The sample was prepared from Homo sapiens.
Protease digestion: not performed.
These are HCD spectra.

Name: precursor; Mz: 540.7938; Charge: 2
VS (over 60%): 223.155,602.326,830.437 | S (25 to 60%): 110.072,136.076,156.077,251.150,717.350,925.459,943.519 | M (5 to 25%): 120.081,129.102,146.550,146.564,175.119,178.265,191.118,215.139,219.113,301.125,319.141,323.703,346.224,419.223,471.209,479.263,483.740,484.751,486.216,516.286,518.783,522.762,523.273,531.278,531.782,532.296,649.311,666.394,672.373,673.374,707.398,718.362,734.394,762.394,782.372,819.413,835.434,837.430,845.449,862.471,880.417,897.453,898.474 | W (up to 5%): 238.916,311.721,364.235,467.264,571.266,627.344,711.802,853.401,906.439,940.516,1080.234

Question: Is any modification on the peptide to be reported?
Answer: No modification to report.

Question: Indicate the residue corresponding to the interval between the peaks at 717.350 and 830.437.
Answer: Observed difference: 113.087. Matching residue: leucine or isoleucine (L/I). Residue mass: 113.084.

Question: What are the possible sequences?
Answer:
* HIIDPATSAR (confidence 99%)

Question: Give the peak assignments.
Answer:
* 175.119 = y(1)
* 602.326 = y(6)
* 717.350 = y(7)
* 830.437 = y(8)
* 943.519 = y(9)
* 251.150 = b(2)
* 364.235 = b(3)
* 479.263 = b(4)
* 835.434 = b(8)
* 346.224 = b(3)-H2O
* 223.155 = a(2)
* 531.782 = parent-H2O²⁺
* 110.072 = imm(H)